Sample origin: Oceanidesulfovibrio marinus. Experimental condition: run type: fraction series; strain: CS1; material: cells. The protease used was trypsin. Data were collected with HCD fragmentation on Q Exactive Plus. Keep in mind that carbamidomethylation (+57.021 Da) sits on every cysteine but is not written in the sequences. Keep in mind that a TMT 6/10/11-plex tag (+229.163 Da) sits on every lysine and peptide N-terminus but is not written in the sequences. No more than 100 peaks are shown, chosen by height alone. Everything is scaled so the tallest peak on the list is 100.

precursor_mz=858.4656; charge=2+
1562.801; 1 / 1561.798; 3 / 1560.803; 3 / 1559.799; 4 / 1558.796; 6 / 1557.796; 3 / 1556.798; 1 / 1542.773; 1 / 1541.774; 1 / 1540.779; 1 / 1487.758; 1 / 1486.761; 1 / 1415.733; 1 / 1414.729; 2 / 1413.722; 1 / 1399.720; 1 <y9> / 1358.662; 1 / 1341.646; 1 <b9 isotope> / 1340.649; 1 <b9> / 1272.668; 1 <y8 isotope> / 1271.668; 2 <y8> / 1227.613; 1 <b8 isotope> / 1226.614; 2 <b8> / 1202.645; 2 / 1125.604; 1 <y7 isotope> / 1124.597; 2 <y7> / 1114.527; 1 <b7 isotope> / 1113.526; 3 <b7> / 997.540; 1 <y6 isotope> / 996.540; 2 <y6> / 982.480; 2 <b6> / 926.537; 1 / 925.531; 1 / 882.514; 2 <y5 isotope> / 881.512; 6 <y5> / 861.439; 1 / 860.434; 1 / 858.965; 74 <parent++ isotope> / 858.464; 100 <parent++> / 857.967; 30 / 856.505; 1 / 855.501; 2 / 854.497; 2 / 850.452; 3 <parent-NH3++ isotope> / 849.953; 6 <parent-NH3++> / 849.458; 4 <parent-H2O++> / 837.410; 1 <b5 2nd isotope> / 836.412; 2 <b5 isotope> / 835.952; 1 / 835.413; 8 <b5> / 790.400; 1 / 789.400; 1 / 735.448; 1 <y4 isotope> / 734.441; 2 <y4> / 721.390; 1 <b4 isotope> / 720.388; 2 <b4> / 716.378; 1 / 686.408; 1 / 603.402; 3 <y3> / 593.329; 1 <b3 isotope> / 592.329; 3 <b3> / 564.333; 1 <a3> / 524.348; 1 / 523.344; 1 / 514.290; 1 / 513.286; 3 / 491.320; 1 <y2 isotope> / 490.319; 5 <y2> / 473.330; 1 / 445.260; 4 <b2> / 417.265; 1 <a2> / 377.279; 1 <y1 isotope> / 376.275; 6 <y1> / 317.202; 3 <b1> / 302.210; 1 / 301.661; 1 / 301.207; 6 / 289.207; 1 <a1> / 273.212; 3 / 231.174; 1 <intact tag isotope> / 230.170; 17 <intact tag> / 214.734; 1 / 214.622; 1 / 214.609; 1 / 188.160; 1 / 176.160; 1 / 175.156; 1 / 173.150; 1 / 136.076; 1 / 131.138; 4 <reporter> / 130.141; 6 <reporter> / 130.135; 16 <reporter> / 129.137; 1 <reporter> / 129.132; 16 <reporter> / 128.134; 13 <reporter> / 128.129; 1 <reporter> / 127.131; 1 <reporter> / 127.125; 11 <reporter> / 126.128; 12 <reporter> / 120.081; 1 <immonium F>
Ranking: {"SQFQDFMLNK": 0.99}
Mods: only the fixed ones; Calculated mass: 1714.9118 Da; Explained intensity: 79%; Backbone bonds with an ion: 9 of 9; Residues whose order the peaks leave open: none